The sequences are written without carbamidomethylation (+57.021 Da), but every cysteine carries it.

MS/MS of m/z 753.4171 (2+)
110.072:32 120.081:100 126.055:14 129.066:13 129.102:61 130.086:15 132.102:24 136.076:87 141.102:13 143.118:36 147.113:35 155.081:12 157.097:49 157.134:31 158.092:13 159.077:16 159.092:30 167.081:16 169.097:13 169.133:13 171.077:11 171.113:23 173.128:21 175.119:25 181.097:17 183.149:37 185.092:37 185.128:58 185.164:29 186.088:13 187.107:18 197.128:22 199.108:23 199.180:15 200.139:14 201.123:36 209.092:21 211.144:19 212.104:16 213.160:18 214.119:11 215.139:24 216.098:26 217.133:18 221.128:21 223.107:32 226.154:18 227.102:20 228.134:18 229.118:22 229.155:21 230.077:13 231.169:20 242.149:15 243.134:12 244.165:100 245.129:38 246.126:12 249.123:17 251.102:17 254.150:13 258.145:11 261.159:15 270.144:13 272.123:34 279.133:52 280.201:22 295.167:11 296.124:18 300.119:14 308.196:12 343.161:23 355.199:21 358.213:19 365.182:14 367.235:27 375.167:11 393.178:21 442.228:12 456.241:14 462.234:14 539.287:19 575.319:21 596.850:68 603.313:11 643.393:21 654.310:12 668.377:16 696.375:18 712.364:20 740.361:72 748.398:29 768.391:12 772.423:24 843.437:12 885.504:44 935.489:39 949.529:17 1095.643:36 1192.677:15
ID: EPSPPILEGTLQPK
Probability correct: 0.99
Alternative assignments: n/a
Chemical formula: C68H112N16O22
Precursor mass error: +3.9 ppm
Cleavages seen: 7 of 13
Taxon: Danio rerio
What each peak is:
244.165	y2
596.850	y11++
129.102	y1-H2O
885.504	y8
1095.643	y10
147.113	y1
772.423	y7
199.108	a2
355.199	y3-NH3
209.092	b2-H2O
393.178	b4-H2O
227.102	b2
226.154	y2-H2O
296.124	b3-H2O
130.086	y1-NH3
603.313	b6-H2O

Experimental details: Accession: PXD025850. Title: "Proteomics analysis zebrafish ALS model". The sample derives from Danio rerio. The sample: material: whole larvae; time: 6 days post fertilization. The proteins were cleaved with trypsin. Spectra from Q Exactive.